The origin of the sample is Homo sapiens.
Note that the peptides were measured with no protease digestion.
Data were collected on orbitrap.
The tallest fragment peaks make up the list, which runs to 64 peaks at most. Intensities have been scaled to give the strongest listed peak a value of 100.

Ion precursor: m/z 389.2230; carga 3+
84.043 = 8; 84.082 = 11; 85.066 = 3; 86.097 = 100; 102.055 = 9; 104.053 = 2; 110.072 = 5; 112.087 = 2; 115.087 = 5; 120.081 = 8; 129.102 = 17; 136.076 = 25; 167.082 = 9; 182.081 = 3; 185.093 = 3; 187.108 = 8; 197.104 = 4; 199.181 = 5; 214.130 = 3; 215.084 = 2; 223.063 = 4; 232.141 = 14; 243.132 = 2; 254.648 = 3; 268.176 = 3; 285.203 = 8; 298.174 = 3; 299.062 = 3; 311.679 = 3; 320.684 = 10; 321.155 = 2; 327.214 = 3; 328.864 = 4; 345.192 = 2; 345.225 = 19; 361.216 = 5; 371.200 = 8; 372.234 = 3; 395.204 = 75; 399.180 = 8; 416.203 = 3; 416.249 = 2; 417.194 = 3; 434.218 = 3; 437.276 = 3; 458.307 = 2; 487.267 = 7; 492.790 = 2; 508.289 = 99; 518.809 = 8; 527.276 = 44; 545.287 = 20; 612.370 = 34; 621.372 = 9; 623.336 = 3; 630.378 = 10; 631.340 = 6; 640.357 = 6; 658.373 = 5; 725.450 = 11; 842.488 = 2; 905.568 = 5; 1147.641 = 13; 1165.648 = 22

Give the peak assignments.
86.097 immonium L/I, 508.289 y4, 395.204 y3, 527.276 b4-H2O, 136.076 immonium Y, 1165.648 precursor, 545.287 b4, 84.082 immonium K-NH3, 320.684 b5-H2O²⁺, 630.378 a5, 621.372 y5, 102.055 a1, 285.203 int(RK), 518.809 y8²⁺, 399.180 b3-H2O, 640.357 b5-H2O, 905.568 y7, 658.373 b5, 417.194 b3, 327.214 int(IGR), 254.648 y4²⁺, 182.081 y1, 214.130 int(GR), 321.155 y2-NH3, 112.087 immonium R-NH3, 104.053 immonium M, 492.790 b8²⁺

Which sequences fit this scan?
EMRKIIGRY [high]

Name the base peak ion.
The peak at m/z 86.097 comes from immonium L/I, that is, the immonium ion of leucine or isoleucine.

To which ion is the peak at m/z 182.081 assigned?
The peak at m/z 182.081 is assigned to y1, which represents the last residue (Y), charge 1+.

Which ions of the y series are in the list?
y1, y3, y4, y5, y7 and y8.

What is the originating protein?
ATP-binding cassette sub-family F member 2 (ABCF2, Q9UG63), residues 495 to 503.